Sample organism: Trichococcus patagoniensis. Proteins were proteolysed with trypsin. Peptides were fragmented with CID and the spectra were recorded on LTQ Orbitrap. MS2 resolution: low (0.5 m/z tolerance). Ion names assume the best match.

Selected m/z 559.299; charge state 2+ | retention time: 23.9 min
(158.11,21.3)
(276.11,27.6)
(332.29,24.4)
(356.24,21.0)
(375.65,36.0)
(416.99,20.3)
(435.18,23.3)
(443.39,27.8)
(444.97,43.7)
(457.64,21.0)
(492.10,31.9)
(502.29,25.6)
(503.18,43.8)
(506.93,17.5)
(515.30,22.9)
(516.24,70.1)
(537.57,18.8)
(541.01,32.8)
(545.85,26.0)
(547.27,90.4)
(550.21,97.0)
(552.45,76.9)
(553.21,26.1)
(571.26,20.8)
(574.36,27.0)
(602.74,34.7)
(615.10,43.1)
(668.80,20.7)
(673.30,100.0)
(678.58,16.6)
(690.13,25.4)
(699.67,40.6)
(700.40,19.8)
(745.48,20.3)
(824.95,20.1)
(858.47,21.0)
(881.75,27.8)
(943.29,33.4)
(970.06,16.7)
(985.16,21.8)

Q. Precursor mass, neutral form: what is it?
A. 1116.583 Da, found by subtracting 1.00728 from the m/z and multiplying the difference by 2.

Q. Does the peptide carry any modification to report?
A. Modifications to report: none.

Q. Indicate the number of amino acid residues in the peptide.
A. It has 10 residues.

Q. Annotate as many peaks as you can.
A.
y2+	276.11
y4+	503.18
y6+	673.30
b4+	444.97
b5+	516.24
b6+	615.10
b9+	943.29
a4+	416.99
p-H2O++	550.21

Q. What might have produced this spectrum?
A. DTDIAVNITR (99%)

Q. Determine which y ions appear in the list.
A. y2, y4 and y6.

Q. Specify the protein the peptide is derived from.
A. Large ribosomal subunit assembly factor BipA (bipA, A0A2T5IRC9), residues 534 to 543.

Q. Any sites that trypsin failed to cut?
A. No missed cleavages.